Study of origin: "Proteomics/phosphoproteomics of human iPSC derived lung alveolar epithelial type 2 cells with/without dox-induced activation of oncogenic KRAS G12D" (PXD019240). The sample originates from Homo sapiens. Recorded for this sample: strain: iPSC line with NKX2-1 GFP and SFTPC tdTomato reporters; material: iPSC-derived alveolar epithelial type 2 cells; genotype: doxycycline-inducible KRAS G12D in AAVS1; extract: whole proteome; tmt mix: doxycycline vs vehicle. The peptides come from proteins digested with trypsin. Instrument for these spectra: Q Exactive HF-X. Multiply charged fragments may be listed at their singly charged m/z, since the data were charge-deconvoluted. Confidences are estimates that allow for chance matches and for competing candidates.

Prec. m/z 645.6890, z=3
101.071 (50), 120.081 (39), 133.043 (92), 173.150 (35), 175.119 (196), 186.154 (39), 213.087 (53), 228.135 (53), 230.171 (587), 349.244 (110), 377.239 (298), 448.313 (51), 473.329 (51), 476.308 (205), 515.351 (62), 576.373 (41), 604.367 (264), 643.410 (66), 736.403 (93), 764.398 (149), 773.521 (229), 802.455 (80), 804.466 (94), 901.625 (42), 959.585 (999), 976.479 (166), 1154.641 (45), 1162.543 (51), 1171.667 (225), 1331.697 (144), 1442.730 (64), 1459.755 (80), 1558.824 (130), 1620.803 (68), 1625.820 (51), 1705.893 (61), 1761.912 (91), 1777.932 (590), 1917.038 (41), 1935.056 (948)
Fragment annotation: 101.071 immonium Q, 120.081 immonium F, 133.043 immonium C(cam), 175.119 y1, 213.087 PD internal, 228.135 VQ internal, 230.171 intact tag, 349.244 a1, 377.239 b1, 448.313 a2, 476.308 b2, 515.351 y2-NH3, 576.373 a3, 604.367 b3, 643.410 y3-NH3, 736.403 a4, 764.398 b4, 773.521 y4, 959.585 y6, 976.479 b6, 1154.641 y8-NH3, 1162.543 b8, 1171.667 y8, 1331.697 y9, 1442.730 y10-NH3, 1459.755 y10, 1558.824 y11, 1935.056 precursor
Candidate: (tmt)-FVQC(cam)PDGELQK(tmt)R, near certain, 99%
Modified residues: a TMT 6/10/11-plex tag on the N-terminus, carbamidomethylation on C4 and a TMT 6/10/11-plex tag on K11
Formula: C79[13C]8H141N21[15N]2O24S
Calculated mass: 1934.0450 Da
Precursor mass error: +0.1 ppm
Cleavages seen: 7 of 11
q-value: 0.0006
Order not fixed by the main ion series: P5-D6, G7-E8, L9-K11